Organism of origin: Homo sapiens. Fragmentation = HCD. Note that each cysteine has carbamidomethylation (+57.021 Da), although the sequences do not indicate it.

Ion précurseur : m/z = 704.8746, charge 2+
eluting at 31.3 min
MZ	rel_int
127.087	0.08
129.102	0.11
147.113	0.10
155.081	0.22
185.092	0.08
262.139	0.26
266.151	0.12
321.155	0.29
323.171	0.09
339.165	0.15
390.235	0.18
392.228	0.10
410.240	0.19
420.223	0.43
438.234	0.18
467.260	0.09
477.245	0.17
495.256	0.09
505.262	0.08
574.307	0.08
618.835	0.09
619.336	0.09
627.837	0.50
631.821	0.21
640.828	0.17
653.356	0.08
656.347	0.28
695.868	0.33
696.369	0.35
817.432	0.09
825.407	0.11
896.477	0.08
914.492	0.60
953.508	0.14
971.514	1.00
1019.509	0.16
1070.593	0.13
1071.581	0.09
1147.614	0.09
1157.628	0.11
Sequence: PGPSVGPPSKDKDK (confidence 0.99)
Monoisotopic mass: 1407.7358 Da
Backbone bonds with an ion: 9 of 13
Taxon: Homo sapiens
Observed mass: 1407.735 Da
Stretches of unproven order: P3-S4, P7-K10
Peaks accounted for: 127.087 [a(2)]; 129.102 [y(1)-H2O]; 147.113 [y(1)]; 155.081 [b(2)]; 185.092 [int PS]; 262.139 [y(2)]; 321.155 [b(4)-H2O]; 339.165 [b(4)]; 390.235 [y(3)]; 410.240 [a(5)]; 420.223 [b(5)-H2O]; 438.234 [b(5)]; 467.260 [a(6)]; 477.245 [b(6)-H2O]; 495.256 [b(6)]; 505.262 [y(4)]; 574.307 [b(12) 2+]; 618.835 [y(12)-H2O 2+]; 619.336 [y(12)-H2O 2+ M+1]; 627.837 [y(12) 2+]; 631.821 [b(13) 2+]; 653.356 [int PPSKDK]; 656.347 [y(13) 2+]; 695.868 [p-H2O 2+]; 696.369 [p-H2O 2+ M+1]; 896.477 [y(8)-H2O]; 914.492 [y(8)]; 953.508 [y(9)-H2O]; 971.514 [y(9)]; 1019.509 [b(11)]; 1147.614 [b(12)]